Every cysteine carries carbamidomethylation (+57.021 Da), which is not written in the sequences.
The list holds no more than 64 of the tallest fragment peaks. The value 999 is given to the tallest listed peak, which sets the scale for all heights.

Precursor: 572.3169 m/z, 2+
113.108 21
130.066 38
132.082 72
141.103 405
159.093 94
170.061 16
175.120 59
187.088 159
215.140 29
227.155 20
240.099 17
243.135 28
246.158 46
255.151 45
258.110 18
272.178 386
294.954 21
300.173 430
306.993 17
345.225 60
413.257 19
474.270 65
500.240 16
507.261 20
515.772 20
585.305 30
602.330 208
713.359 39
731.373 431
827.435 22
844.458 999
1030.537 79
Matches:
1. LWLEQEVAR [99%]
Chemical formula: C52H82N14O15
Theoretical neutral mass: 1142.6084 Da
Error: +9.5 ppm
Matched intensity: 79%
Backbone bonds with an ion: 8 of 8
Observed mass: 1142.619 Da
Stretches of unproven order: none
What each peak is:
imm. W	159.093
y1	175.120
internal LE-CO	215.140
internal EQ-H2O	240.099
internal LE	243.135
y2	246.158
internal EQ	258.110
a2	272.178
b2	300.173
y3	345.225
b3	413.257
y4	474.270
internal LEQE	500.240
y8-NH3²⁺	507.261
y8²⁺	515.772
y5-NH3	585.305
y5	602.330
y6-H2O	713.359
y6	731.373
y7-NH3	827.435
y7	844.458
y8	1030.537

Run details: This one is from Homo sapiens. Fragmentation: HCD.